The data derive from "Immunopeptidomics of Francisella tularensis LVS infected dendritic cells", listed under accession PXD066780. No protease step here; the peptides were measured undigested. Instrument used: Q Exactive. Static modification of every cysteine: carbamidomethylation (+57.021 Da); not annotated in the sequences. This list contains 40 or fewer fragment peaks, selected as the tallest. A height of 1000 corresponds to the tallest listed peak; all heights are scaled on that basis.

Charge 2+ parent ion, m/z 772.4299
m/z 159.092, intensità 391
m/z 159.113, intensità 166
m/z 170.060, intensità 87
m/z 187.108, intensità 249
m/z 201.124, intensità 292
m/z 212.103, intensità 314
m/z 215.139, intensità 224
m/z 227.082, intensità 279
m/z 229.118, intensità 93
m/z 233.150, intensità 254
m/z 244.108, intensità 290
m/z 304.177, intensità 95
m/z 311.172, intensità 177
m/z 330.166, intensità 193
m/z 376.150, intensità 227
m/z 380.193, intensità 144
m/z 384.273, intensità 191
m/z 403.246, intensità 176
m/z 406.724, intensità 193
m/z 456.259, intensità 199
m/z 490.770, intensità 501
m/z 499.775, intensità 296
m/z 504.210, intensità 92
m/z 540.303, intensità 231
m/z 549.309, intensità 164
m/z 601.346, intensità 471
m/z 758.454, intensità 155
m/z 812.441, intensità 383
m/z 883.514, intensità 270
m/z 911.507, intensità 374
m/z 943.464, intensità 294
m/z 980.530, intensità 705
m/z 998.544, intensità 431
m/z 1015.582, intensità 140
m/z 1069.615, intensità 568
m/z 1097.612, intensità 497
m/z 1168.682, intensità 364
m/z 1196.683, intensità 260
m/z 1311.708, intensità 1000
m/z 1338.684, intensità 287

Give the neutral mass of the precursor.
The m/z less the proton mass (1.00728), all multiplied by 2, is 1542.845 Da.

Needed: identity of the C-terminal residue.
Threonine, symbol T.

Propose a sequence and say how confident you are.
  FRVPTPNVSVVDLT 0.99

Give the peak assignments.
159.113: int VS-CO, 187.108: int VS, 201.124: int DL-CO, 212.103: int PN, 215.139: y2-H2O, 229.118: int DL, 233.150: y2, 304.177: b2, 311.172: int PNV, 330.166: y3-H2O, 403.246: b3, 406.724: b7 2+, 456.259: b8 2+, 490.770: b9-H2O 2+, 499.775: b9 2+, 540.303: b10-H2O 2+, 549.309: b10 2+, 601.346: b5, 812.441: b7, 883.514: a8, 911.507: b8, 980.530: b9-H2O, 998.544: b9, 1069.615: a10, 1097.612: b10, 1168.682: a11, 1196.683: b11, 1311.708: b12

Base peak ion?
The ion b12 accounts for m/z 1311.708: the first 12 residues (FRVPTPNVSVVD), charge 1+.

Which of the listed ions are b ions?
b2, b3, b5, b7, b8, b9, b10, b11 and b12.

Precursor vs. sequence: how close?
The calculated m/z equals 772.4276; accordingly, the error equals +3.0 ppm.